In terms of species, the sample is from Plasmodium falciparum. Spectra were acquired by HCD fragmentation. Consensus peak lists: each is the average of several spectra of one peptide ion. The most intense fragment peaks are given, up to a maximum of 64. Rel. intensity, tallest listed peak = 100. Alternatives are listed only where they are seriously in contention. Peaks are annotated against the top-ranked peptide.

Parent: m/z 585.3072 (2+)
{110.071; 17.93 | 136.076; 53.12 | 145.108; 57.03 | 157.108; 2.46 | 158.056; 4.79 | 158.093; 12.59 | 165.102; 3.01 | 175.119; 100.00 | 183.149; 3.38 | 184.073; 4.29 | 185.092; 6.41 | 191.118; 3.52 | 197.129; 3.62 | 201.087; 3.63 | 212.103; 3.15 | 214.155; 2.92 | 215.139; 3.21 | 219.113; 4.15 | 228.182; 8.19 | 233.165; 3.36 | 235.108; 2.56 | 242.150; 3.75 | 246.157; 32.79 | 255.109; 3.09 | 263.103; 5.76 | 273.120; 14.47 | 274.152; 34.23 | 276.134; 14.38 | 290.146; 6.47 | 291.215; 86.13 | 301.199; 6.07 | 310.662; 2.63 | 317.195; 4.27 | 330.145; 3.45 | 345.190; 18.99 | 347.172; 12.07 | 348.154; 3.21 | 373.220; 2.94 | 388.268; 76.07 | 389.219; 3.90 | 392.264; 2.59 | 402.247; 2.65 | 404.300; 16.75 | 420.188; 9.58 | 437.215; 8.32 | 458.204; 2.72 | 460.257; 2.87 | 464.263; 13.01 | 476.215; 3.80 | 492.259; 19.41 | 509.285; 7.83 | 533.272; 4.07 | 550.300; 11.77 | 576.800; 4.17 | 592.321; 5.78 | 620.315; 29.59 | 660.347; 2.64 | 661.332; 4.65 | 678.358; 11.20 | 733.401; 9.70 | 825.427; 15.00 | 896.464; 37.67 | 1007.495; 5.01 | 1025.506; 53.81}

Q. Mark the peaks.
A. 175.119 y1, 290.146 y2, 437.215 y3, 550.300 y4, 678.358 y5, 825.427 y6, 896.464 y7, 274.152 b1, 345.190 b2, 492.259 b3, 620.315 b4, 733.401 b5, 157.108 y1-H2O, 158.093 y1-NH3, 273.120 y2-NH3, 420.188 y3-NH3, 533.272 y4-NH3, 660.347 y5-H2O, 661.332 y5-NH3, 246.157 a1, 317.195 a2, 464.263 a3, 592.321 a4, 576.800 p-NH3^2, 191.118 int AF-CO, 214.155 int QL-CO, 219.113 int AF, 235.108 int FD-CO, 242.150 int QL, 263.103 int FD, 276.134 int FQ, 347.172 int AFQ, 389.219 int FQL, 460.257 int AFQL, 145.108 cleaved tag

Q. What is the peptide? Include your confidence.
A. {"[iTRAQ4plex]-EAFQLFDR": 0.99}

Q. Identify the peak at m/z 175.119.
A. m/z 175.119 is assigned as y1, that is, the last residue (R), charge 1+.

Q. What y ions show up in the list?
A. y1, y2, y3, y4, y5, y6 and y7.

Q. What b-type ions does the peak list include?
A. b1, b2, b3, b4 and b5.